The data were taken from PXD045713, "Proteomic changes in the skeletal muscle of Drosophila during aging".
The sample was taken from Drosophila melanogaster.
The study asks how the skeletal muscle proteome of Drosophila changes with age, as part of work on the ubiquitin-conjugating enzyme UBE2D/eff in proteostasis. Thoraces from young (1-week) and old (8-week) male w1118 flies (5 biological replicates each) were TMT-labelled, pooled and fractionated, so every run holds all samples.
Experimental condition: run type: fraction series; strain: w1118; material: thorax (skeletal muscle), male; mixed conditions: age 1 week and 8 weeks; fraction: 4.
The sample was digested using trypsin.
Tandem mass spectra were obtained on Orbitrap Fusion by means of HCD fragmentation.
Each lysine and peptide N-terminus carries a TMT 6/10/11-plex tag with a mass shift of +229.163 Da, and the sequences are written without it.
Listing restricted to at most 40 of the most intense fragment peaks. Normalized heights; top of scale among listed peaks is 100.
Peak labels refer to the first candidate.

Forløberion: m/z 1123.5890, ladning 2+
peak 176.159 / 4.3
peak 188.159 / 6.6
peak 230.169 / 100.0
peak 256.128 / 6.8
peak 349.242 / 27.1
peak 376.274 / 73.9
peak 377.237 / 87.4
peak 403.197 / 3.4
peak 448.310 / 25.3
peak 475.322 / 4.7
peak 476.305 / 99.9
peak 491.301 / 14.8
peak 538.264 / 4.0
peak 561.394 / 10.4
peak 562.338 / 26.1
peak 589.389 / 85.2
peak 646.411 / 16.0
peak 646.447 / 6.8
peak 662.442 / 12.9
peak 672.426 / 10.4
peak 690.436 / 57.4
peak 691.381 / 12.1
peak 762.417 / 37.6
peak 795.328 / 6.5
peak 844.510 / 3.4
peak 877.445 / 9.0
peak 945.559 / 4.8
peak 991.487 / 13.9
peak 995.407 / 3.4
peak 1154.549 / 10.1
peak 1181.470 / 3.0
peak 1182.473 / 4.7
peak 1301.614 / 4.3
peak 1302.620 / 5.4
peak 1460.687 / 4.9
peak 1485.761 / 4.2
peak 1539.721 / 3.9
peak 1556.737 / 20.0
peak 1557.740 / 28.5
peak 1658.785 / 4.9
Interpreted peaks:
* 230.169 = cleaved tag
* 476.305 = b2
* 377.237 = b1
* 589.389 = b3
* 376.274 = y1
* 690.436 = b4
* 762.417 = y5
* 1557.740 = y12 iso1
* 349.242 = a1
* 562.338 = y3
* 448.310 = a2
* 1556.737 = y12
* 491.301 = y2
* 991.487 = y7
* 662.442 = a4
* 691.381 = y4
* 672.426 = b4-H2O
* 561.394 = a3
* 1154.549 = y8
* 877.445 = y6
* 256.128 = TPG internal
* 1302.620 = y9 iso1
* 945.559 = b7
* 1301.614 = y9
* 1539.721 = y12-NH3
* 844.510 = b6
* 403.197 = PGTF internal
Leading candidate: FVLTPGTFYNDAEADK (confident)
Calculated monoisotopic mass: 2245.1672 Da
Precursor mass error: -1.7 ppm
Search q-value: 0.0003